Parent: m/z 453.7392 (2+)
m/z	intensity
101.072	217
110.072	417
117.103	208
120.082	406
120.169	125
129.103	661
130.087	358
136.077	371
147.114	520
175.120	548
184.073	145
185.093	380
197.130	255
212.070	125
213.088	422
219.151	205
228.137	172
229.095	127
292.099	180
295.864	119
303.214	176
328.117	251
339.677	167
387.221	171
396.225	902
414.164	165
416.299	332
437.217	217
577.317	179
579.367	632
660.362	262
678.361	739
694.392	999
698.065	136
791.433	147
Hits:
  DPDYLKR	confident
Modifications: none; Elemental formula: C40H63N11O13; Calculated monoisotopic mass: 905.4607 Da; Precursor mass error: +3.5 ppm; Cleavages seen: 6 of 6; From protein: MICOS subunit MIC26 (MIC26, P50087); Residues: 65-71; Protein's organism: Saccharomyces cerevisiae; Neutral mass: 905.464 Da
Identified fragments:
101.072	217	?
110.072	417	?
117.103	208	?
120.082	406	?
120.169	125	?
129.103	661	?
130.087	358	?
136.077	371	imm(Y)
147.114	520	?
175.120	548	y1
184.073	145	?
185.093	380	a2
197.130	255	?
212.070	125	?
213.088	422	b2
219.151	205	?
228.137	172	?
229.095	127	?
292.099	180	?
295.864	119	?
303.214	176	y2
328.117	251	b3
339.677	167	?
387.221	171	y6-H2O 2+
396.225	902	y6 2+
414.164	165	?
416.299	332	y3
437.217	217	?
577.317	179	?
579.367	632	y4
660.362	262	?
678.361	739	?
694.392	999	y5
698.065	136	?
791.433	147	y6

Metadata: The sample under study is from Saccharomyces cerevisiae. Recorded for this sample: material: mitochondria; genotype: wild type; method: Orbitrap Exploris 480, DDA positive mode. The enzyme used for digestion was trypsin. Method used for fragmentation: HCD.